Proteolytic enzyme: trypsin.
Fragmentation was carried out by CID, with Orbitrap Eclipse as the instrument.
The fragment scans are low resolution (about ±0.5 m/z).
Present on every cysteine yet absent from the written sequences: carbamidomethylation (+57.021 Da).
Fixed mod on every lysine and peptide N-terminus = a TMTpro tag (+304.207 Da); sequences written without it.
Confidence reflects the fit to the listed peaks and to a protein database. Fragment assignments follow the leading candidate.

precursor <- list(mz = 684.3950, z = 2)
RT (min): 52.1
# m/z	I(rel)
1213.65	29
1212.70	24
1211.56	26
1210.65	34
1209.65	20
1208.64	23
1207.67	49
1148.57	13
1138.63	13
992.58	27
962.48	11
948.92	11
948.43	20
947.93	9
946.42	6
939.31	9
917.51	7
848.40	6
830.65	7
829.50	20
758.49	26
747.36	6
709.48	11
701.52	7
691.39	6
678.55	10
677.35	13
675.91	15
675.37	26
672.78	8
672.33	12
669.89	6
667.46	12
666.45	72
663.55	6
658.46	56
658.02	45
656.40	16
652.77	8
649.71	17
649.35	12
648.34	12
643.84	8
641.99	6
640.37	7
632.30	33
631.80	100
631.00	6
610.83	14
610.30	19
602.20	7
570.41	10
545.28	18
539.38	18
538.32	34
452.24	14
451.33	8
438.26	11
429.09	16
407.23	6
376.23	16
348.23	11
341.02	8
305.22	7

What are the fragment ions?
{"348.23": "a1", "376.23": "b1", "451.33": "y1", "538.32": "y2", "539.38": "b2", "610.30": "b3", "675.37": "parent-H2O++", "701.52": "y3", "758.49": "y4", "829.50": "y5", "830.65": "y5 iso1", "917.51": "b6", "992.58": "y6"}

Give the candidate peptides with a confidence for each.
AYAGYSK
Posterior probability: 99%

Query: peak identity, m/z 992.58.
The ion at m/z 992.58 is y6, corresponding to the last 6 residues (YAGYSK), charge 1+.

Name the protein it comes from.
Nucleoside ABC transporter, periplasmic nucleoside-binding protein (KY5_5017, A0A291QF21), residues 70 to 76.